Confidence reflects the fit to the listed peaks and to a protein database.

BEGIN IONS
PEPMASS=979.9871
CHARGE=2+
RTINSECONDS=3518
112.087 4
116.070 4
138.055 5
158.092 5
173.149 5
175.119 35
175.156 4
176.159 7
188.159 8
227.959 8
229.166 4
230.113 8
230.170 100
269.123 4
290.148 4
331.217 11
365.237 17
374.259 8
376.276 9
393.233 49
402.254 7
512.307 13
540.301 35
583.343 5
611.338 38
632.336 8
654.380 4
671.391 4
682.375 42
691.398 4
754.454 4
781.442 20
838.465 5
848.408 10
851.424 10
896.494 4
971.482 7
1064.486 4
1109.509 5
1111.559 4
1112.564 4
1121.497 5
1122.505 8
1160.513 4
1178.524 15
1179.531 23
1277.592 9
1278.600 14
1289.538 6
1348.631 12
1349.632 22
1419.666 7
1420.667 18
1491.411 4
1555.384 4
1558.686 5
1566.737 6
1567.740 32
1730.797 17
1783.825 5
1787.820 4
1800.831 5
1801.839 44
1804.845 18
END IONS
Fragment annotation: 112.087 (Imm-R-NH3); 158.092 (y(1)-NH3+); 175.119 (y(1)+); 230.113 (internal TQ); 230.170 (cleaved tag); 290.148 (internal FAA); 365.237 (a(1)+); 393.233 (b(1)+); 512.307 (a(2)+); 540.301 (b(2)+); 583.343 (a(3)+); 611.338 (b(3)+); 632.336 (y(5)+); 654.380 (a(4)+); 682.375 (b(4)+); 781.442 (b(5)+); 838.465 (b(6)+); 848.408 (y(7)+); 1064.486 (y(9)+); 1111.559 (b(9)+); 1112.564 (b(9)+ isotope); 1121.497 (y(10)+); 1160.513 (y(11)-H2O+); 1178.524 (y(11)+); 1277.592 (y(12)+); 1348.631 (y(13)+); 1419.666 (y(14)+); 1566.737 (y(15)+)
Top hit: (+229.16)-YFAAVGGSESETQVER [secure, 99%]
Explained intensity: 57%; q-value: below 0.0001; Stretches of unproven order: S8-E9, S10-E11, T12-E15

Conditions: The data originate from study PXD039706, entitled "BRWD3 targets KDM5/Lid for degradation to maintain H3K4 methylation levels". Sample from Drosophila melanogaster. Recorded for this sample: material: embryos; time: 18-24 h after egg laying; extract: anti-HA immunoprecipitation; mixed conditions: BRWD3-HA IP and Oregon-R control IP, 3 replicates each. Digestion was done with trypsin. Instrument = Orbitrap Fusion; fragmentation = HCD.